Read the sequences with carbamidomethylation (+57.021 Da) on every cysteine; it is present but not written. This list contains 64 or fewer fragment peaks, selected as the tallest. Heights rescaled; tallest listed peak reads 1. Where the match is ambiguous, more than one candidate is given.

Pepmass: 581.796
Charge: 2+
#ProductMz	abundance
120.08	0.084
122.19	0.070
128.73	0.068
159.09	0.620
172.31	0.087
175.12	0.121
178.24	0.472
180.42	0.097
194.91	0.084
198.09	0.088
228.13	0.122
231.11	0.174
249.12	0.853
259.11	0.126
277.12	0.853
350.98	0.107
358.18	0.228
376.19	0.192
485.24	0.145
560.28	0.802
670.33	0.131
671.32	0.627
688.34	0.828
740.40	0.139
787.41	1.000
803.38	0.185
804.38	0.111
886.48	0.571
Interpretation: EFVVQGQNNK, fairly confident, 90%
Formula: C50H79N15O17; Matched intensity: 70%; Protein match: Proteasome-associated protein ECM29 homolog (LOC113495072, A0A7E5VME0); Location: 754-763; Residues whose order the peaks leave open: E1-F2, G6-K10
Interpreted peaks:
ion	m/z
y5	560.28
y6	688.34
y7	787.41
y8	886.48
b2	277.12
b3	376.19
y6-NH3	671.32
b2-H2O	259.11
b3-H2O	358.18
a2	249.12
internal-VQ	228.13
imm F	120.08

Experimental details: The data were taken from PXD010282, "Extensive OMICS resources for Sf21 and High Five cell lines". The study covers Spodoptera frugiperda and Trichoplusia ni. Conditions of this sample: strain: High Five; material: cells; extract: tryptic peptides, high pH reversed-phase prefractionated; method: MaxQuant Andromeda peak list, HCD FTMS. Proteolysis was carried out with trypsin. These are deconvoluted peaks, so an ion of higher charge, the precursor included, can appear at its 1+ m/z.